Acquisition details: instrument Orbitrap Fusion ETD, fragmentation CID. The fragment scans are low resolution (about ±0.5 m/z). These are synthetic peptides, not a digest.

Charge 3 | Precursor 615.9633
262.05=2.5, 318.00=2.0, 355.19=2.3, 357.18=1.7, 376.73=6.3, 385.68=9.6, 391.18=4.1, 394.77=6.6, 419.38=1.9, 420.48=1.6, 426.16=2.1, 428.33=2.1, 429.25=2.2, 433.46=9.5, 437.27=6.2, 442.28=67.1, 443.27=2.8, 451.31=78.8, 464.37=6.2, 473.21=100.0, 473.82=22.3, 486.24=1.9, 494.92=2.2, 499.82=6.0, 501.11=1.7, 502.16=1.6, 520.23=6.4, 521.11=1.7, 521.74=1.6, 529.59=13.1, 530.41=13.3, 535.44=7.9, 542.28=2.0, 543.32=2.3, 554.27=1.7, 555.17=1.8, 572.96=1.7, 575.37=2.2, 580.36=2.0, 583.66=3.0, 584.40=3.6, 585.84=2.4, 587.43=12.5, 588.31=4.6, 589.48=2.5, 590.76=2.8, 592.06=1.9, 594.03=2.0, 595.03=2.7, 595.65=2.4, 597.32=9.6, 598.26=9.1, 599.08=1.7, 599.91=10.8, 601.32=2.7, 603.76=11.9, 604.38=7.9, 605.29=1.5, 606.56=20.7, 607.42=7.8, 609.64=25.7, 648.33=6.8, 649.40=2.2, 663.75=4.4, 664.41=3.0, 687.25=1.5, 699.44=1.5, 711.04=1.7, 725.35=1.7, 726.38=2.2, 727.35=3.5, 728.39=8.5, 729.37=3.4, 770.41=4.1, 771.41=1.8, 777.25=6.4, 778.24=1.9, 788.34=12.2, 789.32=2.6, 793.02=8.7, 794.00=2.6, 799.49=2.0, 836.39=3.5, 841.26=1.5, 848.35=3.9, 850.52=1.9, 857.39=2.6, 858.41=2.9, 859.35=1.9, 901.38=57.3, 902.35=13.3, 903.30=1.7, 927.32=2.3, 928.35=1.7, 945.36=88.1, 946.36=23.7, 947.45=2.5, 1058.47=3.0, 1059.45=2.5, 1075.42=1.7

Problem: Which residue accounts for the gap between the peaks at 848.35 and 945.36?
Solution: gap=97.01; residue=proline (P); residue mass=97.05

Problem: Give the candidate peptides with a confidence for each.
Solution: RPM[Oxidation]GQTTLPAEQEESR
Posterior probability: 99%

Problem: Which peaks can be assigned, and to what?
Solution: y2+ 262.05 | y3+ 391.18 | b8-H2O++ 442.28 | b8++ 451.31 | y8++ 473.21 | b9++ 499.82 | y4+ 520.23 | y4+ iso1 521.11 | y9++ 529.59 | y10++ 580.36 | b11++ 599.91 | y5+ 648.33 | y5+ iso1 649.40 | b13++ 728.39 | y6+ 777.25 | y6+ iso1 778.24 | b7+ 788.34 | b7+ iso1 789.32 | b14++ 793.02 | y7+ 848.35 | b8+ 901.38 | b8+ iso1 902.35 | y8+ 945.36 | y8+ iso1 946.36 | y9+ 1058.47 | y9+ iso1 1059.45

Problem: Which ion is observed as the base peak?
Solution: m/z: 473.21 | Ion: y8++ | Description: the last 8 residues (PAEQEESR), charge 2+

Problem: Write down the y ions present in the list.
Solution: y2, y3, y4, y5, y6, y7, y8, y9 and y10.

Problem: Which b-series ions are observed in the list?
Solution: b7, b8, b9, b11, b13 and b14.